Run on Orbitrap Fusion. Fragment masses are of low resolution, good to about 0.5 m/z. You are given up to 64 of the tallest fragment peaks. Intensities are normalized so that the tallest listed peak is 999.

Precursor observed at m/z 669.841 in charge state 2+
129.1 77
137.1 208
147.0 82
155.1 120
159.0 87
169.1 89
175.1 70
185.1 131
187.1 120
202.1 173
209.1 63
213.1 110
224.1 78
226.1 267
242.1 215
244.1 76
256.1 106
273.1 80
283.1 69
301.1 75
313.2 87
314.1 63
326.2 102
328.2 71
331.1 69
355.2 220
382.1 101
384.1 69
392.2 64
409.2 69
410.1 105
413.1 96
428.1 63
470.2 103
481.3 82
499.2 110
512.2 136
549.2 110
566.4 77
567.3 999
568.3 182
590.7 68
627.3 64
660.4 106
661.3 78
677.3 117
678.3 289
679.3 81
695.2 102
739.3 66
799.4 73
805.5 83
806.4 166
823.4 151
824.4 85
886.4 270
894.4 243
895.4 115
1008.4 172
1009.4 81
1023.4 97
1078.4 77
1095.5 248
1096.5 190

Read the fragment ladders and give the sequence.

The neutral mass is 1337.667 Da for the 2+ precursor at m/z 669.841.

y series | from C-terminus | start H2O + H+ (19.018):
y? 155.1: +136.1 = a gap, left open
y? 242.1: +87.0 = S
y? 355.2: +113.1 = L/I
y? 470.2: +115.0 = D
y? 567.3: +97.1 = P
y? 695.2: +127.9 = K/Q
y? 823.4: +128.2 = K/Q
y? 894.4: +71.0 = A
y? 1008.4: +114.0 = N
y? 1095.5: +87.1 = S
Difference between MH+ and the last y ion: 243.2 = a gap that fits D + K/Q, or E + N, or G + W, or R + S (order open)

Here is the b series, read from the N-terminus and starting from a proton (1.007):
b? 244.1: +243.1 = a gap that fits D + K/Q, or E + N, or G + W, or R + S (order open)
b? 331.1: +87.0 = S

That gives {243.1}SNA(K/Q)(K/Q)PDLS{136.1}; these steps do not settle the rest. L is written for L/I.

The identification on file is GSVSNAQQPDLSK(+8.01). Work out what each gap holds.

243.1 = GSV (calculated 243.122)
136.1 = K(+8.01) (calculated 136.109)
Whole peptide: calculated 1337.667 Da, measured 1337.667.

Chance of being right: 99%
Explained peaks: {"137.1": "y1-H2O", "155.1": "y1", "224.1": "y2-H2O", "226.1": "b3-H2O", "242.1": "y2", "244.1": "b3", "313.2": "b4-H2O", "331.1": "b4", "355.2": "y3", "428.1": "b5-NH3", "470.2": "y4", "499.2": "b6-NH3", "567.3": "y5", "568.3": "y5 iso1", "627.3": "b7-NH3", "677.3": "y6-H2O", "678.3": "y6-NH3", "679.3": "y6-NH3 iso1", "695.2": "y6", "823.4": "y7", "824.4": "y7 iso1", "894.4": "y8", "895.4": "y8 iso1", "1008.4": "y9", "1009.4": "y9 iso1", "1078.4": "y10-NH3", "1095.5": "y10", "1096.5": "y10 iso1"}